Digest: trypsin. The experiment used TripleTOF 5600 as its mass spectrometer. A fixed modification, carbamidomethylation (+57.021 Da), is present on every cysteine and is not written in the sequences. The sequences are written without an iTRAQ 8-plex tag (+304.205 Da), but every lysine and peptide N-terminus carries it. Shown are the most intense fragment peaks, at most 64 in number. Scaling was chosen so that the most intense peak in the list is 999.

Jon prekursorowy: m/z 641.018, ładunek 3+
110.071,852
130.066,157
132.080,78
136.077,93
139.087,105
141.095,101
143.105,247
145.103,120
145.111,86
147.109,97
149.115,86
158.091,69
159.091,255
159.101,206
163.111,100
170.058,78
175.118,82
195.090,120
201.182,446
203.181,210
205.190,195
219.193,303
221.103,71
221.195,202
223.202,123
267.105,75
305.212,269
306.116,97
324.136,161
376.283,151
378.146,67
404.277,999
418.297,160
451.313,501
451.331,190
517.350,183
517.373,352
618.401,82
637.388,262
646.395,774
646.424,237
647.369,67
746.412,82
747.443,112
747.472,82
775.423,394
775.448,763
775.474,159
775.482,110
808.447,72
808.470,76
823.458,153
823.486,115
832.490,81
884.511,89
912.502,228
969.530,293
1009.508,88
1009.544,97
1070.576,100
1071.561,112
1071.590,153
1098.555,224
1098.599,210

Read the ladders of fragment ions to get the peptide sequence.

Precursor m/z 641.018 at 3+ works out to 1920.032 Da neutral mass.

y ions: C-terminus first, starting mass water plus a proton (19.018):
y1 451.313: +432.295 = K(+304.21)
y2 637.388: +186.075 = W
y3 823.486: +186.098 = W
y5 1009.544: +186.058 = possibly A + D, or E + G
Step from the final y ion to the whole peptide (MH+): 911.50 = residues left unassigned

In the b series, reading runs from the N-terminus and begins at a proton (1.007):
b1 404.277: +403.270 = V with the terminal +304.21
b2 517.373: +113.096 = L/I
b4 775.448: +258.075 = perhaps E + E
b5 912.502: +137.054 = H
b6 969.530: +57.028 = G
b7 1098.555: +129.025 = E
MH+ less water exceeds the last b ion by 804.47, corresponding to residues left unassigned

The steps fix VL{258.075}HGEWWK, where a mass stands for residues that they leave open. Each L may be isoleucine.

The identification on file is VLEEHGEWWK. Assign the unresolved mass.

258.075 Da is EE, whose residues add up to 258.085.
Calculated mass 1920.036 Da; observed 1920.032 Da.

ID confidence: 99%
Labelled peaks: 110.071 -> Imm-H | 159.091 -> Imm-W | 267.105 -> int. EH | 305.212 -> intact tag | 376.283 -> a1 | 404.277 -> b1 | 451.313 -> y1 | 517.373 -> b2 | 618.401 -> a3 | 637.388 -> y2 | 646.395 -> b3 | 775.448 -> b4 | 823.486 -> y3 | 884.511 -> a5 | 912.502 -> b5 | 969.530 -> b6 | 1009.544 -> y5 | 1070.576 -> a7 | 1098.555 -> b7